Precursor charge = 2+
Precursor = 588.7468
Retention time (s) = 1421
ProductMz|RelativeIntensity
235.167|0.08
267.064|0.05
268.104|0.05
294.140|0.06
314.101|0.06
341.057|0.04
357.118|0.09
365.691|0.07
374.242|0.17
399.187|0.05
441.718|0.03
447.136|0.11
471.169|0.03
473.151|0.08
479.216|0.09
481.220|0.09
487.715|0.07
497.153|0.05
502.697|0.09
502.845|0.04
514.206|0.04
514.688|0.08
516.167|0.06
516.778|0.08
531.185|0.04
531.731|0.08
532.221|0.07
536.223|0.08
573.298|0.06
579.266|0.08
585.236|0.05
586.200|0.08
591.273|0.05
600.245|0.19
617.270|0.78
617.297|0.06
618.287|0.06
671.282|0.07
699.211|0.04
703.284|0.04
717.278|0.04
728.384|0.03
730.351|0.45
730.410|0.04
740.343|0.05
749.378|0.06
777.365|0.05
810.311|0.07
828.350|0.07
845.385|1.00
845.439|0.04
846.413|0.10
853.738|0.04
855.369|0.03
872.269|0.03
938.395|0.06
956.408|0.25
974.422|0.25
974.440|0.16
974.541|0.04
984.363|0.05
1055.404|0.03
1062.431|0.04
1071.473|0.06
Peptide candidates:
  DSEDIY[Phospho]NLK - 99%
Formula: C47H74N11O22P
Source protein: Carboxymethylenebutenolidase homolog (CMBL, Q96DG6)
Protein positions: 160-168
Residues the ladder does not order: D1-S2, N7-K9
Interpreted peaks: 314.101 is b3-H2O; 357.118 is int(IY[Phospho]); 374.242 is y3; 447.136 is b4; 487.715 is y7++; 600.245 is y4-NH3; 617.270 is y4; 730.351 is y5; 828.350 is y6-NH3; 845.385 is y6; 956.408 is y7-H2O; 974.422 is y7

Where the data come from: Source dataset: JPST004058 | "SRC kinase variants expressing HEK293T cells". Organism(s): Homo sapiens. Experimental condition: strain: HEK293T; material: cell lysate; extract: TiO2 phosphopeptide enrichment. Digest: trypsin.